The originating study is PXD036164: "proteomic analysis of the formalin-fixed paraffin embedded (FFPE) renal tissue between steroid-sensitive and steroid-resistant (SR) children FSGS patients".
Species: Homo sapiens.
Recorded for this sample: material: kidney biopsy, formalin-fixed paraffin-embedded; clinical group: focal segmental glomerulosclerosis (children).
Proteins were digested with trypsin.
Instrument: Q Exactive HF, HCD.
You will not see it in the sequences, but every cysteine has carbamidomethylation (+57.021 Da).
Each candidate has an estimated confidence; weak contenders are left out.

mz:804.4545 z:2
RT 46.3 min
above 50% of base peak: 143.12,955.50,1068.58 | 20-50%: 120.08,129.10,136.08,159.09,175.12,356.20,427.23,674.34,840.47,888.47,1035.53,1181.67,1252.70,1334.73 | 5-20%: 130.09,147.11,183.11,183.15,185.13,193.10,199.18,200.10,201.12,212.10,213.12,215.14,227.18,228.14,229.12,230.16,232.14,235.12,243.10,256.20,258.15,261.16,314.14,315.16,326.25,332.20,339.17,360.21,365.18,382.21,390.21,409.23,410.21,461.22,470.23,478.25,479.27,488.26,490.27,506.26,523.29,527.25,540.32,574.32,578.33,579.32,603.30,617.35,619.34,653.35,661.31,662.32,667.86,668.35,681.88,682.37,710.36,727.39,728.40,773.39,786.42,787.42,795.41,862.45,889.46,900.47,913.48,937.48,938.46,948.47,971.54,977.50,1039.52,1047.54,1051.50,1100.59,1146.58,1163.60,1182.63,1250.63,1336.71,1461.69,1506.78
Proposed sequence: LNQALLDLH[Oxidation]ALGSAR
P(correct): 0.90
Competing matches: none
Modifications: oxidation on H9
Formula: C69H118N22O22
Error: +9.5 ppm
Intensity explained: 32%
Bond coverage: 11 of 14
Species: Homo sapiens
Observed mass: 1606.894 Da
Order not fixed by the main ion series: L1-N2, A10-L11, G12-S13
Peak identities:
  955.50 y9
  1068.58 y10
  1181.67 y11
  175.12 y1
  1252.70 y12
  840.47 y8
  427.23 b4
  356.20 b3
  228.14 b2
  390.21 y4
  410.21 b4-NH3
  727.39 y7
  339.17 b3-NH3
  540.32 b5
  523.29 b5-NH3
  710.36 y7-NH3
  681.88 b13 2+
  574.32 y6
  938.46 y9-NH3
  682.37 y13-NH3 2+
  937.48 y9-H2O
  478.25 y9 2+